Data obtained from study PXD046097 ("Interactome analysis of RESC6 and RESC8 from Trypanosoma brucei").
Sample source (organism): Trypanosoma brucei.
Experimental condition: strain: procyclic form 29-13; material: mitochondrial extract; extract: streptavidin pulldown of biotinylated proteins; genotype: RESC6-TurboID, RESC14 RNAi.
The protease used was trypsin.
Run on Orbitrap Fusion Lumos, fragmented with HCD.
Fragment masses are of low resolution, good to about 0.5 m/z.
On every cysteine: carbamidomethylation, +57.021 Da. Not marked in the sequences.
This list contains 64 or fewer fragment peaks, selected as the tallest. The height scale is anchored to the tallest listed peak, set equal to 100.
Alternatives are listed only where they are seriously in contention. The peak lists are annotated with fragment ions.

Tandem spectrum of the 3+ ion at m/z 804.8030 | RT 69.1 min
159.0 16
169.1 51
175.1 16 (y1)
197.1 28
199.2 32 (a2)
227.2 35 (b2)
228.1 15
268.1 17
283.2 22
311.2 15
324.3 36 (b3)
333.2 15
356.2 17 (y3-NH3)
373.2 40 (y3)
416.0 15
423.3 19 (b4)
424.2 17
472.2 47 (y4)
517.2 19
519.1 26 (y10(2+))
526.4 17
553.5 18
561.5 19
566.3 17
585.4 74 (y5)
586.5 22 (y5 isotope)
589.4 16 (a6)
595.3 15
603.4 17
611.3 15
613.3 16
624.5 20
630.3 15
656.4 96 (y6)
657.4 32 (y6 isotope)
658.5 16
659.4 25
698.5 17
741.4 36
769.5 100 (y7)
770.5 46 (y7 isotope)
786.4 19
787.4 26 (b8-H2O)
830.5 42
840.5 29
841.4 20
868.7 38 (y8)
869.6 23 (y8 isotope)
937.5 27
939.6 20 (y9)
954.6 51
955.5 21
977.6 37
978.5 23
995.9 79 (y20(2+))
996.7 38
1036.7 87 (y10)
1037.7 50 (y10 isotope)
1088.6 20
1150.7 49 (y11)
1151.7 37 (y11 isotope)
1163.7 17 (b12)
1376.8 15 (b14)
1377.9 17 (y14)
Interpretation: ILPVPPSTTEGAVNPAVLAIVPTR
Match confidence: 0.99
Other possibilities: none
Modified residues: none | Monoisotopic mass: 2411.3788 Da | Mass error: +3.5 ppm | Explained intensity: 57% | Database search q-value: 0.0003 | Protein match: Uncharacterized protein (30M24.175, Q586S4) | Protein positions: 271-294 | Protein's organism: Trypanosoma brucei | Observed mass: 2411.387 Da | Residues the ladder does not order: P5-E10, G11-A12, P22-T23